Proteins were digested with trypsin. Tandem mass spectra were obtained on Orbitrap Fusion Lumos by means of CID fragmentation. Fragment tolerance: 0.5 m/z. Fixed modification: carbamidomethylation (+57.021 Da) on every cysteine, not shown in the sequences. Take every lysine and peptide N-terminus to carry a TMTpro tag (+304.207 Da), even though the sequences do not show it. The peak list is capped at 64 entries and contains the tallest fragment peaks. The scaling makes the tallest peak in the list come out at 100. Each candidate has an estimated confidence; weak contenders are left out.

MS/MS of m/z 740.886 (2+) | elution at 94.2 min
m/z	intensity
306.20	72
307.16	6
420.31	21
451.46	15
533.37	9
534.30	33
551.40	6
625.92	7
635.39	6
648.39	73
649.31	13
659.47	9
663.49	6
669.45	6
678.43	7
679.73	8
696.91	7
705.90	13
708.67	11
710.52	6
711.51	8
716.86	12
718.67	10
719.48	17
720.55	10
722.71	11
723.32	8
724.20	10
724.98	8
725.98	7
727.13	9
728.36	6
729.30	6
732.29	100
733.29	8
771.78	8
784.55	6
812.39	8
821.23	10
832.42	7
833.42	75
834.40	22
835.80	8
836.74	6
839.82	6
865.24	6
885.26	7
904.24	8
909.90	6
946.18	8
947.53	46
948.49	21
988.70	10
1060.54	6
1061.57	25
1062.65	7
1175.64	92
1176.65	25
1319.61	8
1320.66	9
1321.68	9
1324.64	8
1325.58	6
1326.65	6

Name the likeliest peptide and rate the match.
DDLDAIEVMR
Assignment confidence: probable
Competing matches: DLDDAIEVMR, unlikely
Two adjacent residues could be the other way round.

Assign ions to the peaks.
y2+ 306.20, b1+ 420.31, y4+ 534.30, b3+ 648.39, b3+ M+1 649.31, p-H2O++ 732.29, y7+ 833.42, b6+ 947.53, b6+ M+1 948.49, y9+ 1061.57, y9+ M+1 1062.65, b8+ 1175.64, b8+ M+1 1176.65

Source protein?
Ubiquitin carboxyl-terminal hydrolase 28 (Usp28, D3ZJ96), residues 1004 to 1013.